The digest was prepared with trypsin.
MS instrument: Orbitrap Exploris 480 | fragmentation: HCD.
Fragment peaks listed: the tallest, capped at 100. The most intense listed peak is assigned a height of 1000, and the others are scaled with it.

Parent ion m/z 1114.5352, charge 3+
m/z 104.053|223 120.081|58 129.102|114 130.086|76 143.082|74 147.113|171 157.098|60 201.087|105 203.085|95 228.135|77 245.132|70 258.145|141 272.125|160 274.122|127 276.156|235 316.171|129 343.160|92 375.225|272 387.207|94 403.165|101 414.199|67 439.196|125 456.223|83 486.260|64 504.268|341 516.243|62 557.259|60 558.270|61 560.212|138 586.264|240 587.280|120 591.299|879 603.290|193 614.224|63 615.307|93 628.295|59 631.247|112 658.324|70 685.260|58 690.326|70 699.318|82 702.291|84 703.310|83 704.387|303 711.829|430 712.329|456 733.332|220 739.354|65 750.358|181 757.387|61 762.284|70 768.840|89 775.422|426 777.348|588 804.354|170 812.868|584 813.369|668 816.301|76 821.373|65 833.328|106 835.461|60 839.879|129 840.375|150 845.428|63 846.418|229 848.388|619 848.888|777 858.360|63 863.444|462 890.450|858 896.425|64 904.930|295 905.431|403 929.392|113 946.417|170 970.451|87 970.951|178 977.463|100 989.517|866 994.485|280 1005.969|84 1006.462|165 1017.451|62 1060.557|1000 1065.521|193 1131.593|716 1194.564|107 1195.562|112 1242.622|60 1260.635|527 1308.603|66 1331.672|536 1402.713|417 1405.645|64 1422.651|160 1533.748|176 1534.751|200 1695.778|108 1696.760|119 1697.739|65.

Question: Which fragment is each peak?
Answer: 147.113 = y1, 276.156 = y2, 375.225 = y3, 504.268 = y4, 591.299 = y5, 704.387 = y6, 775.422 = y7, 890.450 = y8, 989.517 = y9, 1060.557 = y10, 1131.593 = y11, 1260.635 = y12, 1331.672 = y13, 1402.713 = y14, 1533.748 = y15, 157.098 = b2, 228.135 = b3, 456.223 = b6, 603.290 = b7, 750.358 = b8, 863.444 = b9, 994.485 = b10, 1065.521 = b11, 1194.564 = b12, 1308.603 = b13, 1422.651 = b14, 1695.778 = b17, 130.086 = y1-NH3, 258.145 = y2-H2O, 486.260 = y4-H2O, 1242.622 = y12-H2O, 439.196 = b6-NH3, 586.264 = b7-NH3, 733.332 = b8-NH3, 845.428 = b9-H2O, 846.418 = b9-NH3, 977.463 = b10-NH3, 129.102 = a2, 143.082 = internal-AA, 201.087 = internal-AE, 203.085 = internal-MA, 245.132 = internal-IM, 272.125 = internal-AAE, 274.122 = internal-MAA, 316.171 = internal-IMA, 343.160 = internal-AAEA, 387.207 = internal-MAAL, 403.165 = internal-MAAE, 104.053 = immonium M, 120.081 = immonium F, 1195.562 = b12 M+1, 1534.751 = y15 M+1

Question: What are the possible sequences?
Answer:
1. GVAGGNFFIMAENNMAALMAAEAAVDAISEVEK (prob. 99%)

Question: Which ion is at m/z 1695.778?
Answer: The peak at m/z 1695.778 is b17: the first 17 residues (GVAGGNFFIMAENNMAA), charge 1+.

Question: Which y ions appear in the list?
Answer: y1, y2, y3, y4, y5, y6, y7, y8, y9, y10, y11, y12, y13, y14 and y15.

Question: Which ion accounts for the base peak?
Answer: m/z 1060.557, ion y10, the last 10 residues (AVDAISEVEK), charge 1+.